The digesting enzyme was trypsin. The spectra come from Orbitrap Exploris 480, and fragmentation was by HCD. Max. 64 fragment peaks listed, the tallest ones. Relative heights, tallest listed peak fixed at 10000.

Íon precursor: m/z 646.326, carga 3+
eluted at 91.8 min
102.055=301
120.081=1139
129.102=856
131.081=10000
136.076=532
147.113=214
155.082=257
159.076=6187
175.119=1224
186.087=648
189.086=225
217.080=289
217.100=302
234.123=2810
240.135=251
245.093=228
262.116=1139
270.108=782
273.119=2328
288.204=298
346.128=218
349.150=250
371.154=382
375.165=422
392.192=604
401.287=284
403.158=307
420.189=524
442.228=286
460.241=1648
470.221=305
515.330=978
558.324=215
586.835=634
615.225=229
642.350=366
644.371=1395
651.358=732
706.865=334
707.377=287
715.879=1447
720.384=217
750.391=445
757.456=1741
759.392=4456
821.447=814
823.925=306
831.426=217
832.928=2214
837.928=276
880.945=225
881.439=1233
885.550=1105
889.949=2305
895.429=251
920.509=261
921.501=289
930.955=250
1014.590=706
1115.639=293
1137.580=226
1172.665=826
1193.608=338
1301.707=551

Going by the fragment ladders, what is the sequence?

A neutral mass of 1935.956 Da follows from the precursor at m/z 646.326 with charge 3+.

Beginning at water plus a proton (19.018), read the y ions from the C-terminus:
y1 175.119: +156.101 = R
y2 288.204: +113.085 = L/I
y3 401.287: +113.083 = L/I
y4 515.330: +114.043 = N
y5 644.371: +129.041 = E
y6 757.456: +113.085 = L/I
y7 885.550: +128.094 = K
y8 1014.590: +129.040 = E
y9 1115.639: +101.049 = T
y10 1172.665: +57.026 = G
y11 1301.707: +129.042 = E
Gap from the last y ion to MH+: 635.26 = a stretch that the mass alone does not identify

b ladder, read from the N-terminal end, beginning with a proton (1.007):
b2 159.076: +158.069 = a gap (could be A + S, or G + T, in either order)
b3 273.119: +114.043 = N
b4 420.189: +147.070 = F

The complement of y 1301.707 lies 216.07 from b 420.189: a gap (could be D + T, or E + S, in either order)

Combined: <gap 158.069>NF<gap 216.07>EGTEKLENLLR. These steps give only the mass of each gap. L stands for leucine or isoleucine, which have the same mass.

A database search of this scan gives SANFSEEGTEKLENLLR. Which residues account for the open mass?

The gap of 158.069 is SA, calculated 158.069.
The gap of 216.07 is SE, calculated 216.075.
The peptide's calculated mass is 1935.954 Da.

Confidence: 99%
Ion assignments: 131.08 a2 | 159.08 b2 | 759.39 y13(2+) | 273.12 b3 | 889.95 y15(2+) | 832.93 y14(2+) | 757.46 y6 | 715.88 y12(2+) | 644.37 y5 | 881.44 y15-NH3(2+) | 175.12 y1 | 120.08 immonium F | 885.55 y7 | 515.33 y4 | 1172.67 y10 | 651.36 y11(2+) | 1014.59 y8 | 186.09 internal-AN | 586.84 y10(2+) | 392.19 a4 | 1301.71 y11 | 420.19 b4 | 750.39 y13-H2O(2+) | 642.35 y11-H2O(2+) | 706.87 y12-H2O(2+) | 403.16 b4-NH3 | 823.93 y14-H2O(2+) | 102.06 immonium E | 288.20 y2 | 1115.64 y9 | 217.08 internal-SE | 401.29 y3 | 349.15 internal-NFS | 880.95 y15-H2O(2+) | 189.09 internal-SE-CO | 558.32 y9(2+)